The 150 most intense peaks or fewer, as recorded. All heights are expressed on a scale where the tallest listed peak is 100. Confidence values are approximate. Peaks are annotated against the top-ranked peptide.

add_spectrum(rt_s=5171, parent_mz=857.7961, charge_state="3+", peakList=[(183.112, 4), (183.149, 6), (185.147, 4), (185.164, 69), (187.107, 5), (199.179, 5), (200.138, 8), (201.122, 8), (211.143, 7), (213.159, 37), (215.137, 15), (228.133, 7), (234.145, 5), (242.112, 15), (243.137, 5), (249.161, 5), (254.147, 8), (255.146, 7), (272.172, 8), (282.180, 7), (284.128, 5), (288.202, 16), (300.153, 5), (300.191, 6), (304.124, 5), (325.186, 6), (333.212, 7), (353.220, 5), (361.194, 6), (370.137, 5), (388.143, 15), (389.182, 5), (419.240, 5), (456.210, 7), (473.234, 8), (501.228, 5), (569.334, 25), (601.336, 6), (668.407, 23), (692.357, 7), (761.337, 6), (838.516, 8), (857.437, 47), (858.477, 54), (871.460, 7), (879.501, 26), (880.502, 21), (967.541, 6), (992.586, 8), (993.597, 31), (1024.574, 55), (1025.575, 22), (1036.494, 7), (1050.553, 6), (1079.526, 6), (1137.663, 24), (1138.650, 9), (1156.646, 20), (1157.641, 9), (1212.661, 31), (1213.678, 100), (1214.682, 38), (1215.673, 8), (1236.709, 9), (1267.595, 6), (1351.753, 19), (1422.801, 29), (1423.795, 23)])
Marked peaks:
- 234.145: y2
- 333.212: y3
- 569.334: y5
- 668.407: y6
- 838.516: y8
- 967.541: y9
- 1024.574: y10
- 1137.663: y11
- 1236.709: y12
- 1351.753: y13
- 1422.801: y14
- 1050.553: y20^2
- 213.159: b2
- 300.191: b3
- 1036.494: b10
- 282.180: b3-H2O
- 353.220: b4-H2O
- 601.336: b6-H2O
- 185.164: a2
- 183.112: int(IS-H2O)
- 187.107: int(VS)
- 201.122: int(IS)
- 300.153: int(IAD)
- 1025.575: y10 isotope
- 1423.795: y14 isotope
Call: VISATFSSNEIADVLGEAVVHVVSK
Match confidence: 0.99
Monoisotopic mass: 2570.3592 Da
Error: +2.8 ppm
Intensity explained: 40%
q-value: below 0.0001
Species: Dreissena polymorpha
Measured neutral mass: 2570.366 Da
Residues whose order the peaks leave open: V1-I2, A4-T5, F6-E10, A18-V19, H21-V22, S24-K25
Probable second peptide in the scan: TGDNIGYITFVLFPR, charge 2, m/z 856.96; its peaks: y2 272.172, b4 388.143, y3 419.240, b5 501.228, y7 879.501, y8 992.586

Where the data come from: Source species: Dreissena polymorpha. The proteins underwent trypsin digestion. Instrument for these spectra: Q Exactive.